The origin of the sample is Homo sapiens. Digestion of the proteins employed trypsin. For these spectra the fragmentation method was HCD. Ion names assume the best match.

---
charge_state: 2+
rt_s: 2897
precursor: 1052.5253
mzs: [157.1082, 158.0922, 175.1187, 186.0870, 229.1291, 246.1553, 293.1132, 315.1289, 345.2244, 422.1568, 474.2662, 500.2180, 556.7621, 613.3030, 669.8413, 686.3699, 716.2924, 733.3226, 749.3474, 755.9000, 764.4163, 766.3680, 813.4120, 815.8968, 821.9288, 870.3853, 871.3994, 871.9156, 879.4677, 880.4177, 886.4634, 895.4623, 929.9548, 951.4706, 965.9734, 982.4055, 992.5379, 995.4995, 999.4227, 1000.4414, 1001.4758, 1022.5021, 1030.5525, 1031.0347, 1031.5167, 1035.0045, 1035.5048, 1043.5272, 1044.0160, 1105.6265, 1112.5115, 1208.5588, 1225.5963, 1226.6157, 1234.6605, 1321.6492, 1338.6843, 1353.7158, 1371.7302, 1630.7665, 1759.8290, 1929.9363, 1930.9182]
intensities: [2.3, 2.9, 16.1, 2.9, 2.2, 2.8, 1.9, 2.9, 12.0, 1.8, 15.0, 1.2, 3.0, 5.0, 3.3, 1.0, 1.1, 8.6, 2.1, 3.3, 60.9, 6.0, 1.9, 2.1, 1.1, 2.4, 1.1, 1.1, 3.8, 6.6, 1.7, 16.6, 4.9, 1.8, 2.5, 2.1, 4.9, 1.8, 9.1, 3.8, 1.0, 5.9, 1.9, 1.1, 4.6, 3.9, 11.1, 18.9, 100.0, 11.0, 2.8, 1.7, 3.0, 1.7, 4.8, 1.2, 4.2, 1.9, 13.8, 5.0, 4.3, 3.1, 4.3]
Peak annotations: 157.11 [y_1-H2O], 158.09 [a_2], 175.12 [y_1], 186.09 [b_2], 229.13 [y_2-NH3], 246.16 [y_2], 293.11 [internal-YE], 315.13 [b_3], 345.22 [y_3], 422.16 [internal-YEE], 474.27 [y_4], 500.22 [b_8^2+], 556.76 [b_9^2+], 613.30 [b_10^2+], 669.84 [b_11^2+], 686.37 [y_11^2+], 716.29 [b_6-NH3], 733.32 [b_6], 749.35 [y_6-NH3], 755.90 [y_12-NH3^2+], 764.42 [y_12^2+], 766.37 [y_6], 813.41 [y_13-NH3^2+], 815.90 [b_13^2+], 821.93 [y_13^2+], 870.39 [b_7], 871.40 [b_14-H2O^2+], 871.92 [b_14-NH3^2+], 879.47 [y_7], 880.42 [b_14^2+], 886.46 [y_14-H2O^2+], 895.46 [y_14^2+], 929.95 [b_15^2+], 951.47 [y_15-NH3^2+], 982.41 [b_8-NH3], 992.54 [y_8], 995.50 [y_16^2+], 999.42 [b_8], 1043.53 [prec-H2O^2+], 1044.02 [prec-NH3^2+], 1105.63 [y_9], 1112.51 [b_9], 1208.56 [b_10-NH3], 1225.60 [b_10], 1234.66 [y_10], 1321.65 [b_11-NH3], 1338.68 [b_11], 1353.72 [y_11-H2O], 1371.73 [y_11], 1630.77 [b_13], 1759.83 [b_14], 1929.94 [b_16]
Possible sequences:
1) NAEFDRHELLIYEEVAR, probability 99%
Modified residues: none | Chemical formula: C93H142N26O30 | Precursor mass error: -1.2 ppm | Matched intensity: 90% | Protein match: MAGUK p55 subfamily member 2 (MPP2, Q14168) | Protein positions: 352-368 | Precursor neutral mass: 2103.036 Da | Order taken from the database: Y12-E13